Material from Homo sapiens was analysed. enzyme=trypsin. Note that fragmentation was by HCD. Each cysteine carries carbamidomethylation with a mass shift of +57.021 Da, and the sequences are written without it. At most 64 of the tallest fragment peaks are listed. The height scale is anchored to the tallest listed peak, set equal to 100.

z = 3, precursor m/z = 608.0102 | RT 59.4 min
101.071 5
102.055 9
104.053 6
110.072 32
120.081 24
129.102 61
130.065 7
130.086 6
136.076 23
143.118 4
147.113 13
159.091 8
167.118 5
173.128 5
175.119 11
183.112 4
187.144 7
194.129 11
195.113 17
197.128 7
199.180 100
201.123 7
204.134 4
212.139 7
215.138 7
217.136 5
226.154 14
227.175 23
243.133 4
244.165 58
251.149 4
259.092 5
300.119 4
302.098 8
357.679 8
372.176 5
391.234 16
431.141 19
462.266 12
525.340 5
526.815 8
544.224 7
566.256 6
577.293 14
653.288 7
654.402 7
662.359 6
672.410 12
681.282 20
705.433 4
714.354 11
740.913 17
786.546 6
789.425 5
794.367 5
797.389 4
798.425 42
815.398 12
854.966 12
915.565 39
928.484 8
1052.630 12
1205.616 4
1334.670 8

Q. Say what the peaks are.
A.
immonium E	102.055
immonium H	110.072
immonium F	120.081
y1-H2O	129.102
y1-NH3	130.086
y1	147.113
int(LS-CO)	173.128
int(LS-H2O)	183.112
a2	199.180
int(LS)	201.123
int(EI-CO)	215.138
y2-H2O	226.154
b2	227.175
int(EI)	243.133
y2	244.165
int(IH)	251.149
int(EE)	259.092
int(DGE)	302.098
int(EEI)	372.176
y3	391.234
int(DGEE)	431.141
int(PLSVK)	525.340
y9 2+	526.815
int(PLSVKF)	672.410
y6	705.433
y13 2+	740.913
y14-H2O 2+	789.425
y14 2+	798.425
y15 2+	854.966
y8	915.565
y9	1052.630

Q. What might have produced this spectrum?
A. {"LLDGEEIHPLSVKFPK": "99%"}